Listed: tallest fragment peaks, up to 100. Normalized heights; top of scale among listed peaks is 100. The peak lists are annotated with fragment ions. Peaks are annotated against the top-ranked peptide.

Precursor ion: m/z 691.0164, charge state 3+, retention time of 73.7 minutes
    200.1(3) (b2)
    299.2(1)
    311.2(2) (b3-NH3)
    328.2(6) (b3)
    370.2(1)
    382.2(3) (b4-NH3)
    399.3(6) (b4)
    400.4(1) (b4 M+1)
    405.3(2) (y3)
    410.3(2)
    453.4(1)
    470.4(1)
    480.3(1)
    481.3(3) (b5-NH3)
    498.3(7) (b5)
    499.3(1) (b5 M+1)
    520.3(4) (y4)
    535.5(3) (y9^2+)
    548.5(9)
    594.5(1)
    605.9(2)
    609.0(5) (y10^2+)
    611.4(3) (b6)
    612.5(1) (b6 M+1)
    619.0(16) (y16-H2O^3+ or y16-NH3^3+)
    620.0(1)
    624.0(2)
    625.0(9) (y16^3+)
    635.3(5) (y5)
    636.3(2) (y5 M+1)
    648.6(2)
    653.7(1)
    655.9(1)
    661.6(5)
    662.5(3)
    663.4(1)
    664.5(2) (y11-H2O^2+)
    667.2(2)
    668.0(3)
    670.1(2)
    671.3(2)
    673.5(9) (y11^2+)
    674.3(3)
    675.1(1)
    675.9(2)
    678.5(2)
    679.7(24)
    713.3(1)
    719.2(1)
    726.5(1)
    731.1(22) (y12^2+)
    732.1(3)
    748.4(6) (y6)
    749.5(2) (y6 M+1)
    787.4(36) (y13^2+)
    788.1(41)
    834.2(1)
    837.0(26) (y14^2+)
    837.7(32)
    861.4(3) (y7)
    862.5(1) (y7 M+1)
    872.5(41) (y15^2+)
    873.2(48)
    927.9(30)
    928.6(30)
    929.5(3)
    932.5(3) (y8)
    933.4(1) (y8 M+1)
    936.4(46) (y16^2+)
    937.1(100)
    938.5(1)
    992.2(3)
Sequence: AQQAVIDEFHALLDDTER (confident)
Mass error: +12.3 ppm
Matched intensity: 43%
Backbone bonds with an ion: 14 of 17
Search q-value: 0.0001
Order not shown by the fragments: A1-Q2, T16-R18

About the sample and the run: Cells washed in phosphate buffer, sonicated, proteins precipitated with 2D Clean-Up kit, resuspended in urea buffer; label-free LC-MS/MS on Orbitrap Fusion. Sample conditions: organism: Azotobacter chroococcum; strain: NCIMB 8003; material: cells. The enzyme used for digestion was trypsin. Fragmentation by CID; spectra measured on Orbitrap Fusion. Low-resolution MS/MS; allow 0.5 m/z on fragment masses.